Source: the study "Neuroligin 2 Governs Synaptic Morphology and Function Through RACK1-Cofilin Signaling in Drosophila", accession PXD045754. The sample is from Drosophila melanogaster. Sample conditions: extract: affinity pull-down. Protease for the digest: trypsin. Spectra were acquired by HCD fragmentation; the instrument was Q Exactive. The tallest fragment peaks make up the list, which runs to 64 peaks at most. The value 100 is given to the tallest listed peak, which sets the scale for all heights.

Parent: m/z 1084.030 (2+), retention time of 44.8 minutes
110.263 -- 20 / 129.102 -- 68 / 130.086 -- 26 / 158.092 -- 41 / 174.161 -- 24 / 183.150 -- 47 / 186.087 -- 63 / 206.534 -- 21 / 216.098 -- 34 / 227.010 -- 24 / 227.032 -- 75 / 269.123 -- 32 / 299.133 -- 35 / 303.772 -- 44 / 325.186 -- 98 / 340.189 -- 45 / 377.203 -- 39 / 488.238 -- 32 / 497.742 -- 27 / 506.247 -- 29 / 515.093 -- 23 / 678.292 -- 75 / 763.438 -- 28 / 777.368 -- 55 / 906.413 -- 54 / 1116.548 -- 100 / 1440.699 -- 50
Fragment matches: y1-H2O 129.102, y1-NH3 130.086, a2 158.092, b2 186.087, int TN 216.098, b3-H2O 269.123, int PIN 325.186, int PIE 340.189, y3 377.203, y4-H2O 488.238, y4 506.247, y6 678.292, y7 777.368, y8 906.413, y10 1116.548, y13 1440.699
Leading candidate: NATNTGPAPINPIEVGDETEK
Reliability: 90%
Mods: none; Chemical formula: C91H147N25O36; Bonds covered: 8 of 20; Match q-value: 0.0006; Protein: GH08048p (Dmel\CG1774, Q9V9W4); Position in protein: 231-251; Protein's organism: Drosophila melanogaster; Measured neutral mass: 2166.045 Da; Residues whose order the peaks leave open: N1-A2, T3-A8, P9-N11, P12-I13, G16-D17, T19-K21